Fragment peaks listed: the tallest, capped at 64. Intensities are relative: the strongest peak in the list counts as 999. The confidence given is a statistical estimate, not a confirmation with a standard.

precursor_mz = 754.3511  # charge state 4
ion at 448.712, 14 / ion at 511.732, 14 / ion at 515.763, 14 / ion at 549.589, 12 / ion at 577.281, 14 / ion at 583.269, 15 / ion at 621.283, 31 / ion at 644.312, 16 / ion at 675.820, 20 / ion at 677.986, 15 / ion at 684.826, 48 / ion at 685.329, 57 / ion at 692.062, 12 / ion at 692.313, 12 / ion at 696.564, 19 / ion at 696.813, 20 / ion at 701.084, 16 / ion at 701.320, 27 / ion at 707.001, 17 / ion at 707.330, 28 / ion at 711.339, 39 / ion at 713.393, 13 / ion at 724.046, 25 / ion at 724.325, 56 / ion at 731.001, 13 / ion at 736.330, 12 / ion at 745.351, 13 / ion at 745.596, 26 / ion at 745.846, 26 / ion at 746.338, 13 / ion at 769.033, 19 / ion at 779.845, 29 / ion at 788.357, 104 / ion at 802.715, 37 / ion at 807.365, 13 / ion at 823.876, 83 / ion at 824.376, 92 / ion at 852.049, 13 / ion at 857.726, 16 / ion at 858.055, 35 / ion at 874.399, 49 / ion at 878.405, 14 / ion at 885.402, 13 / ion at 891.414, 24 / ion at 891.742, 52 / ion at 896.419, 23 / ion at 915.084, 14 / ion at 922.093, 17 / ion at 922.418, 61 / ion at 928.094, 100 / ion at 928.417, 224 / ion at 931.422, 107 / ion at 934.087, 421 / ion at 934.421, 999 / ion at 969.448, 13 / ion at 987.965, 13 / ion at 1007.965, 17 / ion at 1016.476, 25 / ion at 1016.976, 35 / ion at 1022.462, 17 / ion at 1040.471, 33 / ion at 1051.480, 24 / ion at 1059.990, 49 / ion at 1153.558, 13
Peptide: TIGATYM(ox)AASGLNTAQC(cam)QEGGHPQEHLR (confidence 0.99)
PTMs: oxidation on M7 and carbamidomethylation on C17; Molecular formula: C124H196N40O44S2; Calculated mass: 3013.3771 Da; Bond coverage: 13 of 27; Protein match: Adenylate cyclase type 9 (Adcy9, P51830); Residues: 1109-1136; Taxon: Mus musculus; Observed mass: 3013.375 Da; Order taken from the database: T1-I2, A4-T5, Y6-A9, Q18-E19, G20-R28
Ion assignments:
515.763 y9^2+
644.312 y11^2+ +QE
724.325 y12^2+ +C(cam)
788.357 y13^2+ +Q
823.876 y14^2+ +A
549.589 y14^3+
874.399 y15^2+ +T
583.269 y15^3+
931.422 y16^2+ +N
621.283 y16^3+
987.965 y17^2+ +L
1016.476 y18^2+ +G
677.986 y18^3+
1059.990 y19^2+ +S
707.001 y19^3+
857.726 y23^3+
915.084 y25^3+ +AT
934.087 y26^3+ +G
896.419 b9
1040.471 b11 +SG
1153.558 b12 +L
779.845 y13-NH3^2+
922.418 y16-H2O^2+
1007.965 y18-NH3^2+
1051.480 y19-NH3^2+
736.330 b7-H2O
807.365 b8-H2O
878.405 b9-H2O
1022.462 b11-H2O
707.330 y19^3+ M+1
824.376 y14^2+ M+1
858.055 y23^3+ M+1
934.421 y26^3+ M+1
1016.976 y18^2+ M+1

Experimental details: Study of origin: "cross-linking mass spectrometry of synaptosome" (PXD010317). Sample source (organism): Mus musculus. Experimental condition: run type: fraction series; strain: C57BL/6; material: hippocampus; extract: synaptosome fraction; treatment: DSSO cross-linking; fraction: SCX fraction 17. The digest was prepared with trypsin. Note that the data were acquired on LTQ Orbitrap Elite with CID fragmentation.